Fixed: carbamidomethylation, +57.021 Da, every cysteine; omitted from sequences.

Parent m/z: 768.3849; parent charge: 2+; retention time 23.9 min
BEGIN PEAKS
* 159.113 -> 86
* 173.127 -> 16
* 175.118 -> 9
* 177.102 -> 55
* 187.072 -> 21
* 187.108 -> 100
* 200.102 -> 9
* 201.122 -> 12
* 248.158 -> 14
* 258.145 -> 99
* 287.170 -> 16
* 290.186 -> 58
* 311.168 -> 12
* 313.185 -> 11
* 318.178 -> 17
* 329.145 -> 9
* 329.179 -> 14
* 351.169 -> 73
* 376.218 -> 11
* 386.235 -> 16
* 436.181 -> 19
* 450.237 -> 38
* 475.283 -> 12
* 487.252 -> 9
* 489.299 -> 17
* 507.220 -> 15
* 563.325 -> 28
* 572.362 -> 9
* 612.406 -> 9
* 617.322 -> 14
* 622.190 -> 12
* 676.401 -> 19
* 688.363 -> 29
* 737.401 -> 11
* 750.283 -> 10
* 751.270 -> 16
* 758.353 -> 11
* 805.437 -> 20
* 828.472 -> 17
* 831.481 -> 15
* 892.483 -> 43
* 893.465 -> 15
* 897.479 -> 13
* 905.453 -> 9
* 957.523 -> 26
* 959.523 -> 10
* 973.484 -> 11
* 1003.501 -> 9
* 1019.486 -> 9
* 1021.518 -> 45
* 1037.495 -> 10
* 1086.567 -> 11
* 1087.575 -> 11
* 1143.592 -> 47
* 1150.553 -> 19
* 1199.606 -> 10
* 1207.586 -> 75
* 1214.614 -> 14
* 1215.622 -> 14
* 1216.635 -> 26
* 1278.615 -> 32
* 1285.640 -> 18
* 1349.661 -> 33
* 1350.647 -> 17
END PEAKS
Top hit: SVAAGEESELLVGM(+15.99)K (confidence 99%)
Modifications: oxidation on M14
Precursor mass error: +0.2 ppm
Explained intensity: 60%
Cleavages seen: 11 of 14
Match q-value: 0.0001
Observed mass: 1534.755 Da
Stretches of unproven order: S1-V2, G13-K15
Fragment assignments:
159.11  a(2)
187.07  internal GE
187.11  b(2)
200.10  internal AAG
258.15  b(3)
287.17  y(3)-CH4SO
311.17  b(4)-H2O
329.15  internal AAGE
329.18  b(4)
351.17  y(3)
450.24  y(4)
563.33  y(5)
612.41  y(6)-CH4SO
676.40  y(6)
805.44  y(7)
892.48  y(8)
957.52  y(9)-CH4SO
1003.50  y(9)-H2O
1021.52  y(9)
1086.57  y(10)-CH4SO
1087.58  y(10)-CH4SO isotope
1143.59  y(11)-CH4SO
1150.55  y(10)
1207.59  y(11)
1278.62  y(12)
1349.66  y(13)

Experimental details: The origin of the sample is Nicotiana benthamiana. The sample: material: leaf; treatment: biotin labelling; extract: streptavidin enrichment of biotinylated proteins. Proteolysis: trypsin. Instrument: Q Exactive; fragmentation: HCD.